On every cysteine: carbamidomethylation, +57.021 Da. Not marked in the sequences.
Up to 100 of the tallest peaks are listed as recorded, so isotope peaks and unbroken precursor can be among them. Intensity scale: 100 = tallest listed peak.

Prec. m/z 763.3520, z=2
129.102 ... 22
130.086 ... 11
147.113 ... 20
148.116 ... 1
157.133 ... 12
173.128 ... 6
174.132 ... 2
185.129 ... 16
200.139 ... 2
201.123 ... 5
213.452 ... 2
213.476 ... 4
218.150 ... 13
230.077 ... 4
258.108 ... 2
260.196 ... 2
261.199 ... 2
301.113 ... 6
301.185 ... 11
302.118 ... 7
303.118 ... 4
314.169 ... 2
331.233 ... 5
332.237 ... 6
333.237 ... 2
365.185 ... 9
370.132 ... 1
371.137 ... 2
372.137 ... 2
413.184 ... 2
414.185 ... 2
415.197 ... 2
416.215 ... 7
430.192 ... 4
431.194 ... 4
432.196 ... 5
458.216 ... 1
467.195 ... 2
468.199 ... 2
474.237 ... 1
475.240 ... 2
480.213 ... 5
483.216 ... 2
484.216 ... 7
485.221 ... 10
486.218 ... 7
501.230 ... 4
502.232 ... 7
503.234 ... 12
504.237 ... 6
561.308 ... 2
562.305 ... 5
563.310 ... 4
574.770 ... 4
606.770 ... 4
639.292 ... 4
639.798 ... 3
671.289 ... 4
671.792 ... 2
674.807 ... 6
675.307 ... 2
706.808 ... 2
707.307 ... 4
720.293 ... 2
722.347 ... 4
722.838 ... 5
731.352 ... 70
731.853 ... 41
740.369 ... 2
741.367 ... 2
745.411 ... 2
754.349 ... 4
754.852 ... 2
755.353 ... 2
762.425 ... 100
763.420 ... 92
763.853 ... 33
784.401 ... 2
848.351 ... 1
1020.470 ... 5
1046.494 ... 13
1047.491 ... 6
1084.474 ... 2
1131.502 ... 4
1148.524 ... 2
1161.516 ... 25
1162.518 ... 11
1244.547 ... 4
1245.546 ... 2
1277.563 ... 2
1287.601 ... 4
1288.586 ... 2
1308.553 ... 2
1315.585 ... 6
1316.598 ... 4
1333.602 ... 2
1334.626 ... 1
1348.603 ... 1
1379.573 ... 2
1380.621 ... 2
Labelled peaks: y1-H2O at 129.102 | y1-NH3 at 130.086 | y1 at 147.113 | y1+i at 148.116 | a2 at 157.133 | b2 at 185.129 | y2-H2O at 200.139 | y2-NH3 at 201.123 | y2 at 218.150 | y3-CH4SO at 301.185 | b3 at 314.169 | y3 at 365.185 | y4-CH4SO at 416.215 | y4 at 480.213 | y10-CH4SO²⁺ at 574.770 | y10²⁺ at 606.770 | y11-CH4SO²⁺ at 639.292 | y11-CH4SO²⁺+i at 639.798 | y11²⁺ at 671.289 | y11²⁺+i at 671.792 | y12-CH4SO²⁺ at 674.807 | y12-CH4SO²⁺+i at 675.307 | y12²⁺ at 706.808 | precursor-CH4SO²⁺ at 731.352 | precursor-CH4SO²⁺+i at 731.853 | precursor-H2O²⁺ at 754.349 | precursor-H2O²⁺+i at 754.852 | precursor-H2O²⁺+2i at 755.353 | b7 at 784.401 | y9-CH4SO at 1020.470 | b9 at 1046.494 | b9+i at 1047.491 | y9 at 1084.474 | b10 at 1161.516 | b10+i at 1162.518 | b11-CH4SO at 1244.547 | b11-CH4SO+i at 1245.546 | b11 at 1308.553 | b12-CH4SO at 1315.585 | b12-CH4SO+i at 1316.598 | y12-CH4SO at 1348.603 | b12 at 1379.573
Suggested sequence: LAEQGERFDDM(ox)AK (99%)
Mods: oxidation on M11 | Chemical formula: C63H100N18O24S | Theoretical neutral mass: 1524.6879 Da | Precursor mass error: +1.0 ppm | Intensity explained: 47% | Source protein: 14-3-3 domain-containing protein (DPMN_189858, A0A9D4IB75) | Residues: 13-25 | Measured neutral mass: 1524.689 Da | Residues whose order the peaks leave open: G5-R7, F8-D9

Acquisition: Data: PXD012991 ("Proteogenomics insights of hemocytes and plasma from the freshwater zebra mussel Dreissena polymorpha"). The sample was prepared from Dreissena polymorpha. Digested with trypsin. Instrument for these spectra: Q Exactive.